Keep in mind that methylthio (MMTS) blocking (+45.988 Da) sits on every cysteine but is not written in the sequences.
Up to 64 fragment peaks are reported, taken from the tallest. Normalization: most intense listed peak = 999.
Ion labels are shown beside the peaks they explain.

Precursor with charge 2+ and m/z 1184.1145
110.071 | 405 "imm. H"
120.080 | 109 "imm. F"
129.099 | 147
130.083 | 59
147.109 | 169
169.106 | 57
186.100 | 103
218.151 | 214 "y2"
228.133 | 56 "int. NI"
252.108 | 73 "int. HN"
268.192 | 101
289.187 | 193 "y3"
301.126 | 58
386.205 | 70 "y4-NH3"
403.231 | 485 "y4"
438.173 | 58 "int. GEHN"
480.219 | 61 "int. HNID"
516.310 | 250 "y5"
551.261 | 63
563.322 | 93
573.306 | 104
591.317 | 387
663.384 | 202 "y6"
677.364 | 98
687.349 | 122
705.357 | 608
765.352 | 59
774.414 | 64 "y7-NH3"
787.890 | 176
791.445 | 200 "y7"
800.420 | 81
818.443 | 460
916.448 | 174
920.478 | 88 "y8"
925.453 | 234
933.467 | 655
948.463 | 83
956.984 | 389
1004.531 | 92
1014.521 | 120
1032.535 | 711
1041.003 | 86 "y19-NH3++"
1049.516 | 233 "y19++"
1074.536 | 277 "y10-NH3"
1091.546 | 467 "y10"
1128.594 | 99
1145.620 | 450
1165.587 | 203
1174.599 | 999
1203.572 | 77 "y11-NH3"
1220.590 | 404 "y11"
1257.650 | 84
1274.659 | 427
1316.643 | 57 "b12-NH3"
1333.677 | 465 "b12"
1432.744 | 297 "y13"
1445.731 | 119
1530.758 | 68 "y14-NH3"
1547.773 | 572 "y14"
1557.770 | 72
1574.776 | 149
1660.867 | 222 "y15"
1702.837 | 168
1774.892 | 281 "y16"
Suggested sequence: RLGEHNIDVLEGNEQFINAAK (prob. 90%)
Mass error: +7.0 ppm; Explained intensity: 42%; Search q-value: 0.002; Species: Sus scrofa

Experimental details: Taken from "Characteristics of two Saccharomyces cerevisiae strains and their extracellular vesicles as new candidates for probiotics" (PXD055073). This sample is of Saccharomyces cerevisiae origin. Sample conditions: material: extracellular vesicles. Protein digestion was performed with trypsin. These spectra were measured on Q Exactive.